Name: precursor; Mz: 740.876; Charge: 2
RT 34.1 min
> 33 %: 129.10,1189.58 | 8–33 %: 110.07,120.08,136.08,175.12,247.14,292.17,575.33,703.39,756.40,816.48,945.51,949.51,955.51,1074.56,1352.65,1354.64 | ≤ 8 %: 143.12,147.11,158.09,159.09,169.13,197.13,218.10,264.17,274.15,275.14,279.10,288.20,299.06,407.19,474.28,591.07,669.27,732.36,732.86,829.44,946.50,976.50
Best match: KYDEELQTWLR, confident
Formula: C67H101N17O21
Calculated monoisotopic mass: 1479.7358 Da
Matched intensity: 51%
Cleavages seen: 10 of 10
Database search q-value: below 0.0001
Observed mass: 1479.737 Da
Stretches of unproven order: none
Assignments: imm(Y) at 136.08 | y1-NH3 at 158.09 | imm(W) at 159.09 | y1 at 175.12 | a2 at 264.17 | b2-H2O at 274.15 | b2-NH3 at 275.14 | YD internal at 279.10 | y2 at 288.20 | b2 at 292.17 | b3 at 407.19 | y3 at 474.28 | y4 at 575.33 | y5 at 703.39 | parent-NH3^2 at 732.36 | parent-NH3^2 13C at 732.86 | y6 at 816.48 | y7 at 945.51 | y8 at 1074.56 | y9 at 1189.58 | y10 at 1352.65

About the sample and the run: Protein digestion was performed with trypsin. Mass spectrometer used: Q Exactive.